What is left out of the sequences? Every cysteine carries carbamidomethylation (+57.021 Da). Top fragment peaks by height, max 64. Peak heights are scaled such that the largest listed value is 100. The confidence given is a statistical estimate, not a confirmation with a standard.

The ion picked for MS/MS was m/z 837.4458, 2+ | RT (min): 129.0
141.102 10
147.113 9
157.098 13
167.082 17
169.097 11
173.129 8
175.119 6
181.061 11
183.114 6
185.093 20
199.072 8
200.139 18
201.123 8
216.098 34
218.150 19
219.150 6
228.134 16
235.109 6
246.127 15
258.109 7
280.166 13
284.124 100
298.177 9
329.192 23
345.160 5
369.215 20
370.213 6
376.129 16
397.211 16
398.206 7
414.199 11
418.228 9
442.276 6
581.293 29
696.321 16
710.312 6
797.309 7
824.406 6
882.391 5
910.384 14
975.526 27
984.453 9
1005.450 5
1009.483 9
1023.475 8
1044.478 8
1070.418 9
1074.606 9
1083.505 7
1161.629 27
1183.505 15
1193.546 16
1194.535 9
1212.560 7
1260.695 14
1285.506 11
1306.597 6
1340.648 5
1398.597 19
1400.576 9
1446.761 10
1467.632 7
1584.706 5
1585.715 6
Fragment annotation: y1+ +R at 175.119, y3+ +PG at 329.192, y4+ +L at 442.276, y9+ at 975.526, y11+ +SV at 1161.629, y12+ +V at 1260.695, y14+ +GE at 1446.761, b2+ +NL at 228.134, b4+ +GE at 414.199, a2+ at 200.139
What it could be: {"NLGEVSVGSFEILPGR": "secure, 99%"}
Mods: none
Share of listed intensity explained: 19%
Cleavages seen: 7 of 15
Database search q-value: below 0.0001

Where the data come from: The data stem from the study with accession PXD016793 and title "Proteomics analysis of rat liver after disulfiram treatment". Derived from Rattus norvegicus. Experimental condition: strain: Sprague-Dawley; material: liver; treatment: none (standard diet alone); dose: 0 mg/kg body weight; medium: standard diet; time: 12 weeks. Proteins were cut into peptides with trypsin. Mass spectrometer: Q Exactive. Fragmentation method: HCD.